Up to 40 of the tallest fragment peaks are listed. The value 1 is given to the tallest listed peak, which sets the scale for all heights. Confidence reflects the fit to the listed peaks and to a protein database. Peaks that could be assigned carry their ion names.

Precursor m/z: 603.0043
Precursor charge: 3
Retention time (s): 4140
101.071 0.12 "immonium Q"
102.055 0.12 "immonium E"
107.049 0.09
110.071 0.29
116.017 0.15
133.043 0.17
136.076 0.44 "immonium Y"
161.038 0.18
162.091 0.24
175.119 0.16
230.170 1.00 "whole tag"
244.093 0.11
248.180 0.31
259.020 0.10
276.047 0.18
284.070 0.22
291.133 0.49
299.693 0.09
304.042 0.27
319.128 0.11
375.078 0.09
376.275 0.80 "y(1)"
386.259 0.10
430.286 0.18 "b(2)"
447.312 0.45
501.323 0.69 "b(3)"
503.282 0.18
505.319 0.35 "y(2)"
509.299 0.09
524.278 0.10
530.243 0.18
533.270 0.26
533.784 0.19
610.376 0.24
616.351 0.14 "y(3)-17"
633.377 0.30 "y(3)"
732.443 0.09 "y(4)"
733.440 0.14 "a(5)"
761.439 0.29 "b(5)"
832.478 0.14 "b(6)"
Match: (tmt)-SLAPYAQDVQEK(tmt), probability 0.99
Molecular formula: C75[13C]8H133N17[15N]2O25
Error: -1.0 ppm
Protein: Apolipoprotein A-IV (APOA4, E2RE76)
Organism: Canis lupus
Neutral mass: 1805.991 Da
Order not shown by the fragments: S1-L2, P4-Y5, Q7-D8

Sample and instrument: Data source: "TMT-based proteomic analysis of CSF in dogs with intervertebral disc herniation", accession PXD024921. Sample species: Canis lupus familiaris. Recorded for this sample: material: cerebrospinal fluid; multiplexed groups: intervertebral disc herniation and healthy control, with pooled internal standard. The peptides come from proteins digested with trypsin. Recorded on Q Exactive Plus.